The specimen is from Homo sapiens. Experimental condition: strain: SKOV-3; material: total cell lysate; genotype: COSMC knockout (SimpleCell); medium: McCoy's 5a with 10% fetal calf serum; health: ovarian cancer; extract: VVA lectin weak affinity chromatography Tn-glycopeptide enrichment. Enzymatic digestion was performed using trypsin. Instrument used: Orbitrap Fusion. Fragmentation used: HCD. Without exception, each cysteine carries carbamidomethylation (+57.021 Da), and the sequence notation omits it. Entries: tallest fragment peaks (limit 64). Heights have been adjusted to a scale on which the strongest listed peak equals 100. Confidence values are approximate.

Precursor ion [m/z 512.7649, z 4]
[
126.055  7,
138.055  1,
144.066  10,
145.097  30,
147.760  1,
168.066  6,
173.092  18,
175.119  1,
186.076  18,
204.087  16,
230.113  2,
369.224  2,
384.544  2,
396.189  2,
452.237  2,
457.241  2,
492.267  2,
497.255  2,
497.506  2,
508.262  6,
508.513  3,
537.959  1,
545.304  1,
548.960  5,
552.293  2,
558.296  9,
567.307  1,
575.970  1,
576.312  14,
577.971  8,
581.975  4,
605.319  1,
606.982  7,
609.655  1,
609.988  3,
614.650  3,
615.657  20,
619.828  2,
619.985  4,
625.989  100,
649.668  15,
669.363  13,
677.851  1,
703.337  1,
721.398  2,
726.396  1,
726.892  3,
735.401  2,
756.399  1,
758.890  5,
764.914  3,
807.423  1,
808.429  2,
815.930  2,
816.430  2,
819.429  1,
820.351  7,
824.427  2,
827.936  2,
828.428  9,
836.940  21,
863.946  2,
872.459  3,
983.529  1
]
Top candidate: T(hexnac)AGSSGVT(hexnac)AGRPRPTAR
ID confidence: very weak, 15%
Also possible: T(hexnac)AGSSGVTAGRPRPT(hexnac)AR - very weak, 15%
Annotated peaks, taking the likeliest candidate: y1 at 175.12, precursor-H2O 4+ at 508.26, precursor-NH3 4+ at 508.51, y15 3+ at 558.30, y16 3+ at 581.98, y12 2+ at 721.40, y13-NH3 2+ at 756.40, y13 2+ at 764.91, y14 2+ at 808.43, y15-H2O 2+ at 827.94, y15-NH3 2+ at 828.43, y15 2+ at 836.94, y16-NH3 2+ at 863.95, y16 2+ at 872.46